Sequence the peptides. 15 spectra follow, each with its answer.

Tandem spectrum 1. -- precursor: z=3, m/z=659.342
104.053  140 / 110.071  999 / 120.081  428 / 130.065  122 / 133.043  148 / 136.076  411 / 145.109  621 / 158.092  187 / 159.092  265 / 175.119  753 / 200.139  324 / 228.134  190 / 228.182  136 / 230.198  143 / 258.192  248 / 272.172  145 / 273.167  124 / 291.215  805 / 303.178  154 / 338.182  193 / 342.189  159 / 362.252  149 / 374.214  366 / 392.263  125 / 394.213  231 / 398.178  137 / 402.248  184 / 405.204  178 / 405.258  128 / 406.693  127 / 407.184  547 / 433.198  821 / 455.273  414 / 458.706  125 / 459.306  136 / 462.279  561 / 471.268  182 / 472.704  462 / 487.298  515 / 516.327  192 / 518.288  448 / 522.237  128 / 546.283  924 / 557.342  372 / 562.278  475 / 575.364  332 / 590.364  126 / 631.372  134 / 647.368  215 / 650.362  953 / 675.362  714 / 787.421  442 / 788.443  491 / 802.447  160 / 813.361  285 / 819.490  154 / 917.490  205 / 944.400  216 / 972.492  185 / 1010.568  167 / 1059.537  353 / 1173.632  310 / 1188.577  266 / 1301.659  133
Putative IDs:
  [iTRAQ4plex]-LGSC[Carbamidomethyl]LLESGQHYLAAGR [0.99]
Bonds covered: 13 of 16 | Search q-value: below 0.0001
Assignments: 110.071 [imm(H)]; 133.043 [imm(C(cam))]; 136.076 [imm(Y)]; 145.109 [tag ion]; 158.092 [y1-NH3]; 175.119 [y1]; 230.198 [a1]; 258.192 [b1]; 303.178 [y3]; 374.214 [y4]; 394.213 [y7++]; 402.248 [b3]; 487.298 [y5]; 562.278 [b4]; 647.368 [a5]; 650.362 [y6]; 675.362 [b5]; 787.421 [y7]; 788.443 [b6]; 917.490 [b7]; 972.492 [y9]; 1059.537 [y10]; 1188.577 [y11]; 1301.659 [y12]

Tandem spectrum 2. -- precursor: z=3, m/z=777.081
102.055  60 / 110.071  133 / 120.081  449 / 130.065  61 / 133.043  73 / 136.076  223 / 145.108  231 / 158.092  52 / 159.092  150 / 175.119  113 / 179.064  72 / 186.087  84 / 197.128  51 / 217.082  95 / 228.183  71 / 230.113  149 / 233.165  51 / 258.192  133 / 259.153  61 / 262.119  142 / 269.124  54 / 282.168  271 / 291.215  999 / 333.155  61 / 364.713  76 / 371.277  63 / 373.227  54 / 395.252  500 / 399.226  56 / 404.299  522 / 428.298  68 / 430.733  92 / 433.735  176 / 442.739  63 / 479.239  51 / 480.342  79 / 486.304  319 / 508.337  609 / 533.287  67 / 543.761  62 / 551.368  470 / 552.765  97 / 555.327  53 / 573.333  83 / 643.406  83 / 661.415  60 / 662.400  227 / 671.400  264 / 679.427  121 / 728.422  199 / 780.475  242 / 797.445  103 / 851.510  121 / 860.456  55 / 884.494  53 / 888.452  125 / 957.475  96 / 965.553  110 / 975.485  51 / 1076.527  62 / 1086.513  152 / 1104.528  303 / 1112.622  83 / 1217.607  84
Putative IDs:
  [iTRAQ4plex]-HILYGC[Carbamidomethyl]SEIFNATQFIK[iTRAQ4plex] [0.99]
Bonds covered: 16 of 16 | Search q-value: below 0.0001
Assignments: 102.055 [imm(E)]; 110.071 [imm(H)]; 120.081 [imm(F)]; 133.043 [imm(C(cam))]; 136.076 [imm(Y)]; 145.108 [tag ion]; 158.092 [NA-CO internal]; 186.087 [NA internal]; 217.082 [SE internal]; 230.113 [TQ internal]; 262.119 [FN internal]; 282.168 [b1]; 291.215 [y1]; 333.155 [FNA internal]; 364.713 [b5++]; 395.252 [b2]; 404.299 [y2]; 479.239 [b7-H2O++]; 480.342 [a3]; 508.337 [b3]; 543.761 [b8-H2O++]; 551.368 [y3]; 552.765 [b8++]; 643.406 [a4]; 661.415 [y4-H2O]; 662.400 [y4-NH3]; 671.400 [b4]; 679.427 [y4]; 728.422 [b5]; 780.475 [y5]; 851.510 [y6]; 860.456 [a6]; 888.452 [b6]; 957.475 [b7-H2O]; 965.553 [y7]; 975.485 [b7]; 1076.527 [a8]; 1086.513 [b8-H2O]; 1104.528 [b8]; 1112.622 [y8]; 1217.607 [b9]

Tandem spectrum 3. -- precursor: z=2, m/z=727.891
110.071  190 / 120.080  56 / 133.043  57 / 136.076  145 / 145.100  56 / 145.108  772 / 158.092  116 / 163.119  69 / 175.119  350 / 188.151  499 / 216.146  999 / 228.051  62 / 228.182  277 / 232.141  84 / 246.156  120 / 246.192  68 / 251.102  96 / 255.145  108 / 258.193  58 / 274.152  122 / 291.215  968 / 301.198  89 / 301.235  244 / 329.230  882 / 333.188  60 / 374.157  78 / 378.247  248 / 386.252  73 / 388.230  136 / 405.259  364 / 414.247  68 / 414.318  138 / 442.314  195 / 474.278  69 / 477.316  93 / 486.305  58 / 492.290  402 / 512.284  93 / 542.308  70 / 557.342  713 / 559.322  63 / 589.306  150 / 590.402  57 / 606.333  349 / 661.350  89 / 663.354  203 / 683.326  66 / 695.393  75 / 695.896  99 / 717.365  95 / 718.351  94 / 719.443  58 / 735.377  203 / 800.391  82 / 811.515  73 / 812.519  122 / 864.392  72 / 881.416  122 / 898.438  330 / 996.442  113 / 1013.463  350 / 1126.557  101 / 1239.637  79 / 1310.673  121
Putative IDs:
  [iTRAQ4plex]-ALIDYENSNK[iTRAQ4plex] [0.99]
Bonds covered: 9 of 9 | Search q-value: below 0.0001
Assignments: 136.076 [imm(Y)]; 145.108 [tag ion]; 188.151 [a1]; 216.146 [b1]; 291.215 [y1]; 301.235 [a2]; 329.230 [b2]; 388.230 [y2-NH3]; 405.259 [y2]; 414.318 [a3]; 442.314 [b3]; 474.278 [y3-H2O]; 492.290 [y3]; 557.342 [b4]; 589.306 [y4-NH3]; 606.333 [y4]; 717.365 [y5-H2O]; 718.351 [y5-NH3]; 735.377 [y5]; 881.416 [y6-NH3]; 898.438 [y6]; 996.442 [y7-NH3]; 1013.463 [y7]; 1126.557 [y8]; 1239.637 [y9]

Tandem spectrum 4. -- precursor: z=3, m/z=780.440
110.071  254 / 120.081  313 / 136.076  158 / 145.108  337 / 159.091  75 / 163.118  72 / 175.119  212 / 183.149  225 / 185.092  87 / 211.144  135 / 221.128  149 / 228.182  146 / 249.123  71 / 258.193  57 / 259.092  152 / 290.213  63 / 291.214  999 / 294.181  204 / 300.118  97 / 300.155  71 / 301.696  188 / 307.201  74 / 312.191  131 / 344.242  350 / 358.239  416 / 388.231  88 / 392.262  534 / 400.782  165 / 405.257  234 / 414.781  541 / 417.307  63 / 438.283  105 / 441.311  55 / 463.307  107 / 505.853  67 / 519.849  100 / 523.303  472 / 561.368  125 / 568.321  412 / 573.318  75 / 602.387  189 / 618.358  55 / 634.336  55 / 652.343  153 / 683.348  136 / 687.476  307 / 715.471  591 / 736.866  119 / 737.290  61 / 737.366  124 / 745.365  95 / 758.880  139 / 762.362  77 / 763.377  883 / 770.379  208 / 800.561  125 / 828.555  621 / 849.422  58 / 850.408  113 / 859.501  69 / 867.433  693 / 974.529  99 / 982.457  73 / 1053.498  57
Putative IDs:
  [iTRAQ4plex]-K[iTRAQ4plex]QGLLPLTFADPSDYNK[iTRAQ4plex] [0.99]
Bonds covered: 14 of 16 | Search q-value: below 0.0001
Assignments: 120.081 [imm(F)]; 136.076 [imm(Y)]; 145.108 [tag ion]; 183.149 [LP-CO internal]; 185.092 [PS internal]; 211.144 [LP internal]; 221.128 [TF-CO internal]; 249.123 [TF internal]; 291.214 [y1]; 294.181 [PLT-H2O internal]; 300.118 [DPS internal]; 301.696 [b3++]; 312.191 [PLT internal]; 358.239 [b4++]; 388.231 [y2-NH3]; 405.257 [y2]; 414.781 [b5++]; 417.307 [b1]; 463.307 [b6++]; 519.849 [b7++]; 561.368 [b8-H2O++]; 568.321 [y3]; 602.387 [b3]; 683.348 [y4]; 687.476 [a4]; 715.471 [b4]; 770.379 [y5]; 800.561 [a5]; 828.555 [b5]; 849.422 [y6-H2O]; 850.408 [y6-NH3]; 867.433 [y6]; 982.457 [y7]; 1053.498 [y8]

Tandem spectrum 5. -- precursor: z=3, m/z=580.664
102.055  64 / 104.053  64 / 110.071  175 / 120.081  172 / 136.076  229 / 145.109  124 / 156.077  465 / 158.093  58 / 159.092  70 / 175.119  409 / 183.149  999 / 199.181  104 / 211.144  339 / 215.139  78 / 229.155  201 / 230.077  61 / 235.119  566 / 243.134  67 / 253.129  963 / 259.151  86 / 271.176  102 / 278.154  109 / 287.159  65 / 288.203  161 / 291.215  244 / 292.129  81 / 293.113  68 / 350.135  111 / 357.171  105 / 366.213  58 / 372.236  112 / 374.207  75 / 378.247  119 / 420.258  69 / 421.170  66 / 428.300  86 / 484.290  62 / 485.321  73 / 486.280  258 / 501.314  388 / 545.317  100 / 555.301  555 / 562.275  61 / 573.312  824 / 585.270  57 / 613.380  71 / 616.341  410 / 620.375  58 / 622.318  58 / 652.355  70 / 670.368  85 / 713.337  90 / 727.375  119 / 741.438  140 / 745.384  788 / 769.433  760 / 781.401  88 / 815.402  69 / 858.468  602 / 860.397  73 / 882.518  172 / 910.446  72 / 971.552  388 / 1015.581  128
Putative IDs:
  [iTRAQ4plex]-NLNSPVLLEDNVLR [0.99]
Bonds covered: 12 of 13 | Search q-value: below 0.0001
Assignments: 102.055 [imm(E)]; 145.109 [tag ion]; 158.093 [y1-NH3]; 175.119 [y1]; 215.139 [LE-CO internal]; 230.077 [DN internal]; 243.134 [LE internal]; 259.151 [b1]; 271.176 [y2-NH3]; 288.203 [y2]; 372.236 [b2]; 484.290 [y4-NH3]; 486.280 [b3]; 501.314 [y4]; 545.317 [a4]; 555.301 [b4-H2O]; 573.312 [b4]; 616.341 [y5]; 652.355 [b5-H2O]; 670.368 [b5]; 727.375 [y6-H2O]; 741.438 [a6]; 745.384 [y6]; 769.433 [b6]; 858.468 [y7]; 882.518 [b7]; 971.552 [y8]

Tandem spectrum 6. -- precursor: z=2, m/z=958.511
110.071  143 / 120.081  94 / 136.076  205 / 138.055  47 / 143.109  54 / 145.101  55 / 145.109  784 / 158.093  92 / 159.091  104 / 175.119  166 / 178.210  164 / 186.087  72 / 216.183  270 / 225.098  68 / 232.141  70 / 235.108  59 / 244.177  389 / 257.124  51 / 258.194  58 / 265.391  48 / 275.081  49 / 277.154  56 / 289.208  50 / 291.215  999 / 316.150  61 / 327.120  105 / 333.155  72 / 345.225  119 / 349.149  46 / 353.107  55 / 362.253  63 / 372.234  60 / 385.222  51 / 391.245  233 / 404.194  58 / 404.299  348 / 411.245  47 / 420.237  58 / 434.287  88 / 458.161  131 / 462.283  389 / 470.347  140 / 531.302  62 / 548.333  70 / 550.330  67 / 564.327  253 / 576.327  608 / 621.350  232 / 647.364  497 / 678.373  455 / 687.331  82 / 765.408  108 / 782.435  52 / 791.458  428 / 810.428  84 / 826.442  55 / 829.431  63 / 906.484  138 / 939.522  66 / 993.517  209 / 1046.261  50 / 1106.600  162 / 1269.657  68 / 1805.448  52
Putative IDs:
  [iTRAQ4plex]-VFANAYLSDLGGC[Carbamidomethyl]IK[iTRAQ4plex] [0.99]
Bonds covered: 14 of 14 | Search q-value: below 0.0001
Assignments: 120.081 [imm(F)]; 136.076 [imm(Y)]; 145.109 [tag ion]; 158.093 [AN-CO internal]; 186.087 [AN internal]; 216.183 [a1]; 235.108 [AY internal]; 244.177 [b1]; 257.124 [ANA internal]; 275.081 [GGC[Carbamidomethyl] internal]; 277.154 [YL internal]; 291.215 [y1]; 316.150 [LSD internal]; 333.155 [FAN internal]; 349.149 [NAY internal]; 391.245 [b2]; 404.194 [FANA internal]; 404.299 [y2]; 434.287 [a3]; 462.283 [b3]; 548.333 [a4]; 564.327 [y3]; 576.327 [b4]; 621.350 [y4]; 647.364 [b5]; 678.373 [y5]; 782.435 [a6]; 791.458 [y6]; 810.428 [b6]; 906.484 [y7]; 993.517 [y8]; 1106.600 [y9]; 1269.657 [y10]

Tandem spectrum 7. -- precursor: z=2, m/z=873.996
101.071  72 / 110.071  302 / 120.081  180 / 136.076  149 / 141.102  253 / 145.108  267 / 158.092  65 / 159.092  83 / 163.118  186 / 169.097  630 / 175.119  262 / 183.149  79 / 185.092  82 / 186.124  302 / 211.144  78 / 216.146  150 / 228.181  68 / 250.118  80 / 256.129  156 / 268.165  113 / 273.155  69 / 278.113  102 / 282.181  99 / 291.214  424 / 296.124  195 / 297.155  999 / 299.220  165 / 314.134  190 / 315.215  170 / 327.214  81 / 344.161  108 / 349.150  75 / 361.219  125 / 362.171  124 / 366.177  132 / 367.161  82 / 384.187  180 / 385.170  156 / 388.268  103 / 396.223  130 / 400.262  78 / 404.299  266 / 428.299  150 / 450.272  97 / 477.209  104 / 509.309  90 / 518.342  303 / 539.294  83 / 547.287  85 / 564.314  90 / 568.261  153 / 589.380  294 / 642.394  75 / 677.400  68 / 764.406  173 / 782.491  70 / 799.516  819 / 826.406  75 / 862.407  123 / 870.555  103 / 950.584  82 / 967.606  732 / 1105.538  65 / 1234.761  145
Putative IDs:
  [Acetyl]-SSPAQPAVPAPLANLK[iTRAQ4plex] [0.99]
Bonds covered: 10 of 15 | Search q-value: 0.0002
Assignments: 101.071 [imm(Q)]; 145.108 [tag ion]; 256.129 [SPA internal]; 268.165 [PAV internal]; 282.181 [APL internal]; 291.214 [y1]; 296.124 [b3-H2O]; 297.155 [PAQ internal]; 314.134 [b3]; 367.161 [b4-H2O]; 384.187 [SPAQ internal]; 385.170 [b4]; 396.223 [QPAV internal]; 404.299 [y2]; 450.272 [PAPLA internal]; 509.309 [PLANL internal]; 518.342 [y3]; 564.314 [PAQPAV internal]; 589.380 [y4]; 782.491 [y6-NH3]; 799.516 [y6]; 870.555 [y7]; 950.584 [y8-NH3]; 967.606 [y8]; 1234.761 [y11]

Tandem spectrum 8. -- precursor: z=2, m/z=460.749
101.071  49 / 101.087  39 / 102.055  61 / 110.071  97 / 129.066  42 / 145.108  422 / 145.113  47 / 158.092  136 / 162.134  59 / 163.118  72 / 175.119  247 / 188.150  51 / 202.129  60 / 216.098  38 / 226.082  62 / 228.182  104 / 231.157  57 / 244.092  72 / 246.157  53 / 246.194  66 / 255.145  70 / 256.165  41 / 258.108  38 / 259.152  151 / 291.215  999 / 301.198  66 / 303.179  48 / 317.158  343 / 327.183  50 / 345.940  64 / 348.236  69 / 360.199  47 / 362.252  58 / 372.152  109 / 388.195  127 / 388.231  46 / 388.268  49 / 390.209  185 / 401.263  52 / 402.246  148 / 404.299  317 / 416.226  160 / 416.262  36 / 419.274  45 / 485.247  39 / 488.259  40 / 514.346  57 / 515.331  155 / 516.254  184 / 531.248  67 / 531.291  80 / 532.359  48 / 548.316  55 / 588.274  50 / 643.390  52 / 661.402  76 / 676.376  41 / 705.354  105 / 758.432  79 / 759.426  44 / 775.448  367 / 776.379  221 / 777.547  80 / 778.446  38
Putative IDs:
  [iTRAQ4plex]-ASIDQSR [0.90]
Bonds covered: 5 of 6 | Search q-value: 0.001
Assignments: 101.071 [imm(Q)]; 145.108 [tag ion]; 158.092 [y1-NH3]; 175.119 [y1]; 188.150 [a1]; 303.179 [b2]; 388.268 [a3]; 390.209 [y3]; 416.262 [b3]; 531.291 [b4]; 705.354 [y6]

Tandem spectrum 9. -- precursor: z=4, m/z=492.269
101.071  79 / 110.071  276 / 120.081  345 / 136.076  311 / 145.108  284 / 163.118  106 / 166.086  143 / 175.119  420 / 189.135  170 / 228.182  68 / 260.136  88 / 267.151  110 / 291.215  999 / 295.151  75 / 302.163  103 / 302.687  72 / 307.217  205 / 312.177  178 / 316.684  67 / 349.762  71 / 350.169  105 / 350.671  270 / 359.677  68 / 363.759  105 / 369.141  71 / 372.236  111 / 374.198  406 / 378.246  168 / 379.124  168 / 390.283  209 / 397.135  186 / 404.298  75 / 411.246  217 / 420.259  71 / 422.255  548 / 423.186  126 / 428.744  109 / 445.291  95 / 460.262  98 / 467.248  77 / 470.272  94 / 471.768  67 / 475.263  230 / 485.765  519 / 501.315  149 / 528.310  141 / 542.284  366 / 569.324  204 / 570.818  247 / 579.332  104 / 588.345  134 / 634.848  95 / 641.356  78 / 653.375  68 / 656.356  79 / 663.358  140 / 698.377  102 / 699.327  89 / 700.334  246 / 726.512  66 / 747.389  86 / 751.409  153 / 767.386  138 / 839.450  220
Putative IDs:
  [iTRAQ4plex]-FYK[iTRAQ4plex]ENLGQGVMVHR [0.99]
Bonds covered: 9 of 13 | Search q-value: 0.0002
Assignments: 101.071 [imm(Q)]; 110.071 [imm(H)]; 120.081 [imm(F)]; 136.076 [imm(Y)]; 145.108 [tag ion]; 175.119 [y1]; 295.151 [y2-NH3]; 312.177 [y2]; 411.246 [y3]; 428.744 [b4++]; 485.765 [b5++]; 542.284 [y4]; 570.818 [b7++]; 634.848 [b8++]; 641.356 [y5]; 663.358 [b9++]; 698.377 [y6]; 839.450 [b4-NH3]

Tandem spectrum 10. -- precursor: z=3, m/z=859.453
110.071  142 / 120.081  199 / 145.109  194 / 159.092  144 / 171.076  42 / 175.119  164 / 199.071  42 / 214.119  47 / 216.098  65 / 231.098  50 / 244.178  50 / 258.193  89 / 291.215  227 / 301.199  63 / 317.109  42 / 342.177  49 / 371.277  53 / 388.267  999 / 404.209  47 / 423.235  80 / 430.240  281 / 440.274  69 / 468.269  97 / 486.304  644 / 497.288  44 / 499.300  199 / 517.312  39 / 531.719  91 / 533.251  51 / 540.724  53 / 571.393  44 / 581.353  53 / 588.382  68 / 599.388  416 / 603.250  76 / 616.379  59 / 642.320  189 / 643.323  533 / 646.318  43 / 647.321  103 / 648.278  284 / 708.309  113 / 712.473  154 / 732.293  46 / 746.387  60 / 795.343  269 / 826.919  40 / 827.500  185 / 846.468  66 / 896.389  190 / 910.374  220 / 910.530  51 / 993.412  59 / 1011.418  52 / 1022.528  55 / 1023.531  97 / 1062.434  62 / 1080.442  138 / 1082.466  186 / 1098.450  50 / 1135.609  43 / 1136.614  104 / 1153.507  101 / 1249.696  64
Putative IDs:
  [iTRAQ4plex]-IIDIIDTTGSGDVNTATEVEPK[iTRAQ4plex] [0.99]
Bonds covered: 11 of 21 | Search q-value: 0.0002
Assignments: 145.109 [tag ion]; 258.193 [b1]; 291.215 [y1]; 317.109 [GSGD internal]; 371.277 [b2]; 388.267 [y2]; 486.304 [b3]; 499.300 [y3-H2O]; 517.312 [y3]; 571.393 [a4]; 599.388 [b4]; 616.379 [y4]; 712.473 [b5]; 827.500 [b6]; 846.468 [y6]; 910.530 [b7-H2O]

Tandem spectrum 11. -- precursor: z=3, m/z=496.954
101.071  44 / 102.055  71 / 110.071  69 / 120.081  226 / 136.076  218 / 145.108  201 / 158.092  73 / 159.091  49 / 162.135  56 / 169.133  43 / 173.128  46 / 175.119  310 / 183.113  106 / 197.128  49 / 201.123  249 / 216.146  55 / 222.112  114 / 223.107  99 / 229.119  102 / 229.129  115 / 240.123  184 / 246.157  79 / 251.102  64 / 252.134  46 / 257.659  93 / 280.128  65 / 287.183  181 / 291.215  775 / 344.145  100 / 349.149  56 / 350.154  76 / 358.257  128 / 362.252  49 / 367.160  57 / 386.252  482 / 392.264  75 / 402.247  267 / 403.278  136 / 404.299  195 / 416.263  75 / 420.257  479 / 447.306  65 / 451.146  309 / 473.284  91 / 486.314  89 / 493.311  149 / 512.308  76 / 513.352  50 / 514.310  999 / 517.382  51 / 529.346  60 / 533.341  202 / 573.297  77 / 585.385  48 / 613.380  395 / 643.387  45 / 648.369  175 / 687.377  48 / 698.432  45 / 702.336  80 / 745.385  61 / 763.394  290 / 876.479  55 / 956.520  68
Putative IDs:
  [iTRAQ4plex]-AAVQVLDDIEK[iTRAQ4plex] [0.99]
Bonds covered: 10 of 10 | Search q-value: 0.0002
Assignments: 101.071 [imm(Q)]; 102.055 [imm(E)]; 145.108 [tag ion]; 201.123 [LD-CO internal]; 216.146 [b1]; 229.119 [LD internal]; 287.183 [b2]; 291.215 [y1]; 344.145 [LDD internal]; 358.257 [a3]; 386.252 [b3]; 402.247 [y2-H2O]; 420.257 [y2]; 486.314 [a4]; 514.310 [b4]; 533.341 [y3]; 585.385 [a5]; 613.380 [b5]; 648.369 [y4]; 745.385 [y5-H2O]; 763.394 [y5]; 876.479 [y6]; 956.520 [b8]

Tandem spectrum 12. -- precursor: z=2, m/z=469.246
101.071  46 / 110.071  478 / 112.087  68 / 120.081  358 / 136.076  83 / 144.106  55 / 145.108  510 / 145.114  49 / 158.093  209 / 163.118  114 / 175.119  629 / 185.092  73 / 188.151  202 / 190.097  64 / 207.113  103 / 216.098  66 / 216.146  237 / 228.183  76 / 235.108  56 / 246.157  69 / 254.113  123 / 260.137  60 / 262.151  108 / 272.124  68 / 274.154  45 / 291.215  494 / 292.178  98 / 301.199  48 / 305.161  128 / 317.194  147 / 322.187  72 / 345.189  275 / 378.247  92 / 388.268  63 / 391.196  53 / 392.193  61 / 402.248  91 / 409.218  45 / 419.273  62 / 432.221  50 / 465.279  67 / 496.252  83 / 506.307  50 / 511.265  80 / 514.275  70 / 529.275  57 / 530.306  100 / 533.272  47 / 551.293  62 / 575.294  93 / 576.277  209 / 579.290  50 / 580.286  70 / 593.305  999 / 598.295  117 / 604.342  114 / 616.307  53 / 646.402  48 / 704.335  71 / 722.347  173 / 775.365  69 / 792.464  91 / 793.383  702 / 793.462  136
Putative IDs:
  [iTRAQ4plex]-AEPSSFR [0.99]
Bonds covered: 6 of 6 | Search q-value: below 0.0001
Assignments: 112.087 [imm(R-NH3)]; 120.081 [imm(F)]; 145.108 [tag ion]; 158.093 [y1-NH3]; 175.119 [y1]; 185.092 [PS internal]; 188.151 [a1]; 207.113 [SF-CO internal]; 216.146 [b1]; 235.108 [SF internal]; 254.113 [PSS-H2O internal]; 272.124 [PSS internal]; 305.161 [y2-NH3]; 317.194 [a2]; 322.187 [y2]; 345.189 [b2]; 392.193 [y3-NH3]; 409.218 [y3]; 496.252 [y4]; 511.265 [b4-H2O]; 529.275 [b4]; 575.294 [y5-H2O]; 576.277 [y5-NH3]; 593.305 [y5]; 598.295 [b5-H2O]; 616.307 [b5]; 704.335 [y6-H2O]; 722.347 [y6]

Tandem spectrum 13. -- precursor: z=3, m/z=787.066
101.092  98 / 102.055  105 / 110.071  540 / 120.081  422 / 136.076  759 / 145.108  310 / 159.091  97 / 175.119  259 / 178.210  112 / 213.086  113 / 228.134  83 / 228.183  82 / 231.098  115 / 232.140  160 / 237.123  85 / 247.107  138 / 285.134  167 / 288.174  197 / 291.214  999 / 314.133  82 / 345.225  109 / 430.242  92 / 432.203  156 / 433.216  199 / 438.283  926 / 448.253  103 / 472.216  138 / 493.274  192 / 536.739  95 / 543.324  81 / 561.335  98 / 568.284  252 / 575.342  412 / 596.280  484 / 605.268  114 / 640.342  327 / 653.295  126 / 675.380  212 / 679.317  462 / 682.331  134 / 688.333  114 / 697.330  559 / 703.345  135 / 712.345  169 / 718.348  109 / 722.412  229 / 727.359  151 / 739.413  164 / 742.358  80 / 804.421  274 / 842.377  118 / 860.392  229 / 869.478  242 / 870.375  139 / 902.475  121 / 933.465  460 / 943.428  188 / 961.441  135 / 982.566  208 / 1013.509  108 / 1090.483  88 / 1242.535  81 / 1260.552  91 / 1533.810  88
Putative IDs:
  [iTRAQ4plex]-SSGGYTYTETSVLFFHFK[iTRAQ4plex] [0.99]
Bonds covered: 13 of 17 | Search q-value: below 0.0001
Assignments: 102.055 [imm(E)]; 110.071 [imm(H)]; 120.081 [imm(F)]; 136.076 [imm(Y)]; 145.108 [tag ion]; 213.086 [TE-H2O internal]; 231.098 [TE internal]; 232.140 [b1]; 285.134 [FH internal]; 288.174 [y3++]; 291.214 [y1]; 432.203 [FFH internal]; 433.216 [b4]; 438.283 [y2]; 568.284 [a5]; 575.342 [y3]; 596.280 [b5]; 679.317 [b6-H2O]; 697.330 [b6]; 722.412 [y4]; 842.377 [b7-H2O]; 860.392 [b7]; 869.478 [y5]; 943.428 [b8-H2O]; 961.441 [b8]; 982.566 [y6]; 1090.483 [b9]; 1260.552 [b11-H2O]

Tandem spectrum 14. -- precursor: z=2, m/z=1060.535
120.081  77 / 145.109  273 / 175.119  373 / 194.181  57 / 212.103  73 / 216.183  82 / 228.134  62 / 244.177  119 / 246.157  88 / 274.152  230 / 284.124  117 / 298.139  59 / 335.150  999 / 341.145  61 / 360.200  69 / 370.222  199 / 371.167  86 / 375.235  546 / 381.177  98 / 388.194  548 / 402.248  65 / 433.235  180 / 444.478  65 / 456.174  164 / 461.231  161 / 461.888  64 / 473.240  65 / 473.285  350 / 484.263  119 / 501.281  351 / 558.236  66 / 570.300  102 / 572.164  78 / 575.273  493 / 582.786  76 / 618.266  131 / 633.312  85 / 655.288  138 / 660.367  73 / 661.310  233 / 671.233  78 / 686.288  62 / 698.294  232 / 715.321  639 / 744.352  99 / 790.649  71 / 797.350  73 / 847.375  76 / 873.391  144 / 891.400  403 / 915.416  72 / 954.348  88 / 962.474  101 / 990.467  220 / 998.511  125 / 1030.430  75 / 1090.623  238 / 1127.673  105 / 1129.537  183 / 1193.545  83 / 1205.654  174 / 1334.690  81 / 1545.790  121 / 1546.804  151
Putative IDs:
  [iTRAQ4plex]-VGC[Carbamidomethyl]NPNEDVAIFAVDSLR [0.99]
Bonds covered: 9 of 17 | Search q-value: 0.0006
Assignments: 120.081 [imm(F)]; 145.109 [tag ion]; 175.119 [y1]; 216.183 [a1]; 244.177 [b1]; 341.145 [PNE internal]; 375.235 [y3]; 433.235 [a3]; 456.174 [PNED internal]; 461.231 [b3]; 473.240 [y4-NH3]; 575.273 [b4]; 660.367 [y6]; 915.416 [b7]; 1030.430 [b8]; 1090.623 [y10]; 1205.654 [y11]; 1334.690 [y12]; 1545.790 [y14]; 1546.804 [y14 isotope]

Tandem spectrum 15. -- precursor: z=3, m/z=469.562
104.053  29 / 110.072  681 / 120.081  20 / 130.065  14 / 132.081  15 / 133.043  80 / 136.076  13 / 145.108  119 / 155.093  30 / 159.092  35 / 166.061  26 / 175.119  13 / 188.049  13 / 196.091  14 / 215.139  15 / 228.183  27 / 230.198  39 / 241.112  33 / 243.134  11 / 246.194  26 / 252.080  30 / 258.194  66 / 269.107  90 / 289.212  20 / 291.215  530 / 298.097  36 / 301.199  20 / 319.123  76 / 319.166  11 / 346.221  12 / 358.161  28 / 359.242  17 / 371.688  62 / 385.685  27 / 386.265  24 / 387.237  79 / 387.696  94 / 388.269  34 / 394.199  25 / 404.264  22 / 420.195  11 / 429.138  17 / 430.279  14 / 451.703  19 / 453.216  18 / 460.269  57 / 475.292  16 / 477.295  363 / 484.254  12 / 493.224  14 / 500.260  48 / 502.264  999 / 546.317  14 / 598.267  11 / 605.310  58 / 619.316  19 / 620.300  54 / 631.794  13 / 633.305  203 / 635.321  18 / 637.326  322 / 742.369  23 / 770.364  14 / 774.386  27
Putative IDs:
  [iTRAQ4plex]-LEDMHC[Carbamidomethyl]WK[iTRAQ4plex] [0.99]
Bonds covered: 7 of 7 | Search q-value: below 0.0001
Assignments: 104.053 [imm(M)]; 110.072 [imm(H)]; 133.043 [imm(C(cam))]; 145.108 [tag ion]; 159.092 [imm(W)]; 230.198 [a1]; 241.112 [MH-CO internal]; 258.194 [b1]; 269.107 [MH internal]; 291.215 [y1]; 298.097 [HC[Carbamidomethyl] internal]; 319.166 [y3++]; 359.242 [a2]; 385.685 [b5++]; 387.237 [b2]; 387.696 [y4++]; 429.138 [MHC[Carbamidomethyl] internal]; 453.216 [y5++]; 460.269 [y2-NH3]; 477.295 [y2]; 484.254 [b3-H2O]; 502.264 [b3]; 605.310 [a4]; 619.316 [y3-H2O]; 620.300 [y3-NH3]; 633.305 [b4]; 637.326 [y3]; 742.369 [a5]; 770.364 [b5]; 774.386 [y4]

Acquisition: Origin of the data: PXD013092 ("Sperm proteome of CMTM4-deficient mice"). The material is from Mus musculus. Experimental condition: material: sperm; itraq mix: Cmtm4 knockout and wild type. The enzyme used for digestion was trypsin. MS used: Q Exactive.